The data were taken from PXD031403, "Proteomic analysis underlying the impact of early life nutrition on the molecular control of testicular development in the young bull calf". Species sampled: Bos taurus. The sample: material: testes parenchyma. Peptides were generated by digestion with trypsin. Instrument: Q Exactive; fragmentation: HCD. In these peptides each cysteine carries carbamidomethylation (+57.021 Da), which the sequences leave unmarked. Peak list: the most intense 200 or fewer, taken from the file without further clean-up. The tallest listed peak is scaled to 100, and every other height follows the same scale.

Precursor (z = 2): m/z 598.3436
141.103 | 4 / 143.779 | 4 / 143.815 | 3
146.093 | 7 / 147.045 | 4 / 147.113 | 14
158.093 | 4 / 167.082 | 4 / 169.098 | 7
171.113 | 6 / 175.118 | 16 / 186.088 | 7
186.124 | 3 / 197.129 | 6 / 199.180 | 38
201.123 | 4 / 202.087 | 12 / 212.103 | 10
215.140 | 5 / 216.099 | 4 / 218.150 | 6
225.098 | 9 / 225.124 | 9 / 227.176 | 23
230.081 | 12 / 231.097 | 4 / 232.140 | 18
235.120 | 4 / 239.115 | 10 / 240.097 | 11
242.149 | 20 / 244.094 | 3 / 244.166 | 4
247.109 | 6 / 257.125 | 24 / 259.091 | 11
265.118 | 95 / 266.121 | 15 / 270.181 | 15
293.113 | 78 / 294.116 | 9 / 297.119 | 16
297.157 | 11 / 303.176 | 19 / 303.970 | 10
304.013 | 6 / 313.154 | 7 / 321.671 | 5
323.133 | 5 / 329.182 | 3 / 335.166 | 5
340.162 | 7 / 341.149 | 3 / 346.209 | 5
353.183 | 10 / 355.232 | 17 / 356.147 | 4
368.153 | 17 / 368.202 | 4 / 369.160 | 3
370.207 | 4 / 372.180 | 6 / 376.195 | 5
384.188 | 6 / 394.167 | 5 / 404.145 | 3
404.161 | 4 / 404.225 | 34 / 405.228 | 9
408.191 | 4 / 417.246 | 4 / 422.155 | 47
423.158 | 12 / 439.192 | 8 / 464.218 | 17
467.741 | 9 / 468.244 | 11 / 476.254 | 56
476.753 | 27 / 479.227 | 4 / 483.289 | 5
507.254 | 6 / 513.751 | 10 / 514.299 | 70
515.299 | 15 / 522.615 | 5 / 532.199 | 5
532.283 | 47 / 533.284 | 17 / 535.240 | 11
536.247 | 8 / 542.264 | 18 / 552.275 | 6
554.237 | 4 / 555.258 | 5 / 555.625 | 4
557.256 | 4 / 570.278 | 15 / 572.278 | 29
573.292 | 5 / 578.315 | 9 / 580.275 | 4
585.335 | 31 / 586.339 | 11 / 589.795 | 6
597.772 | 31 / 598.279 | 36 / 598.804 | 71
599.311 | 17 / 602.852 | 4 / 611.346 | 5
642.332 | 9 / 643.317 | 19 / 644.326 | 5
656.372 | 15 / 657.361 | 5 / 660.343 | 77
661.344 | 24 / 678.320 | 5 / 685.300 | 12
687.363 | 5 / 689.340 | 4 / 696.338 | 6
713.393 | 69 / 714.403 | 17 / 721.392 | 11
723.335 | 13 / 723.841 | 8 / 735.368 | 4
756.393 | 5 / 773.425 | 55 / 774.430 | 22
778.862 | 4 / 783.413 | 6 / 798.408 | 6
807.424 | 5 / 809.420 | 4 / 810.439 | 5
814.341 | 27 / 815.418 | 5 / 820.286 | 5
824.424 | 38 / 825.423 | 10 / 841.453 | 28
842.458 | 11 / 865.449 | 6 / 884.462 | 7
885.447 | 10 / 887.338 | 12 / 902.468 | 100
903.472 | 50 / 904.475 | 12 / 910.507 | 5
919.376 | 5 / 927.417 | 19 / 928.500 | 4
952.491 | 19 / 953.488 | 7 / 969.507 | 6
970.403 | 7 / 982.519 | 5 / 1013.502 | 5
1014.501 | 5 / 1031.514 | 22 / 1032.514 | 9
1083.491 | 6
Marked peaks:
147.113 → y1
199.180 → a2
201.123 → y2-NH3
218.150 → y2
227.176 → b2
257.125 → int. QGA
297.157 → int. PAQ
329.182 → y3-NH3
346.209 → y3
355.232 → b3
370.207 → int. LQQ
417.246 → y4
483.289 → b4
514.299 → y5
515.299 → y5 isotope
585.335 → y6
586.339 → y6 isotope
611.346 → b6
656.372 → y7
713.393 → y8
714.403 → y8 isotope
824.424 → y9-NH3
825.423 → y9-NH3 isotope
841.453 → y9
842.458 → y9 isotope
952.491 → y10-NH3
953.488 → y10-NH3 isotope
969.507 → y10
Possible sequences:
- LLQQGAAPAQAK: 99%
Modified residues: none
Calculated mass: 1194.6721 Da
Explained intensity: 22%
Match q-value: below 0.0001
Protein match: GATA zinc finger domain containing 2A (GATAD2A, A0A3S5ZPD8)
Another precursor seems to contribute: YEELQQTAGR/2 at m/z 597.79, with y1 175.118, y2 232.140, b2 293.113, y3 303.176, y4 404.225, b3 422.155, y5 532.283, b4 535.240, y6 660.343, y7 773.425, y8 902.468, y9 1031.514